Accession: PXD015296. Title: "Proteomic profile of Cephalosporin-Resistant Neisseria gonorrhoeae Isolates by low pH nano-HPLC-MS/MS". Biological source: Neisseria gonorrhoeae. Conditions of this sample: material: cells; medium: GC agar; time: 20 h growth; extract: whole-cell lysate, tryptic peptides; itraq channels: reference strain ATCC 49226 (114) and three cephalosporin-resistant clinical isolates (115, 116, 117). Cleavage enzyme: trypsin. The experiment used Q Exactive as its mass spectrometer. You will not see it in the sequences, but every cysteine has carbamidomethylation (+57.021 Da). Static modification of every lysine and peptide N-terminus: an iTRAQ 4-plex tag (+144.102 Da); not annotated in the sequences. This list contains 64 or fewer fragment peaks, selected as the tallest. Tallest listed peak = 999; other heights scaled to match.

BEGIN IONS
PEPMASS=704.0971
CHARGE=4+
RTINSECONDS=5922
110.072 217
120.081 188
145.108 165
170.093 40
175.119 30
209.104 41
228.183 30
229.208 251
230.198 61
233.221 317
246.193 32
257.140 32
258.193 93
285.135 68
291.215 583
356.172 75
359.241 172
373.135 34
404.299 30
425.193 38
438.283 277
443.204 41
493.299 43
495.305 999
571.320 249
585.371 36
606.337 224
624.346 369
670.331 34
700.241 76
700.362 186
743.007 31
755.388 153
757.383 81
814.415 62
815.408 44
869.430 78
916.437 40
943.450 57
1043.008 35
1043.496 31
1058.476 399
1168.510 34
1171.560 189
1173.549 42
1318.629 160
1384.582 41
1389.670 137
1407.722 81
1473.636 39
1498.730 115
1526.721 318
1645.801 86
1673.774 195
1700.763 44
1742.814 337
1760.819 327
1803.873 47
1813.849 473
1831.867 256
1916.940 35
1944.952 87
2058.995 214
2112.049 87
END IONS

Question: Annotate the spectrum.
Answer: 110.072: Imm-H, 120.081: Imm-F, 145.108: whole tag, 209.104: int AH, 230.198: a1, 257.140: int HF-CO, 258.193: b1, 285.135: int HF, 291.215: y1, 356.172: int FAH, 359.241: b2, 373.135: int EGGE, 438.283: y2, 443.204: int AHFS, 495.305: y3, 571.320: b4, 606.337: y4-H2O, 624.346: y4, 700.362: b5, 755.388: y5, 757.383: b6, 869.430: y6, 916.437: b16²⁺, 943.450: b8, 1058.476: b9, 1171.560: b10, 1318.629: b11, 1389.670: b12, 1498.730: a13, 1526.721: b13, 1742.814: b15-H2O, 1760.819: b15, 1803.873: a16, 1813.849: b16-H2O, 1831.867: b16, 1916.940: a17, 1944.952: b17, 2058.995: b18

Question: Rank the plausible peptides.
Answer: ITPDEGGEDLFAHFSAINMEGFK (near certain, 99%)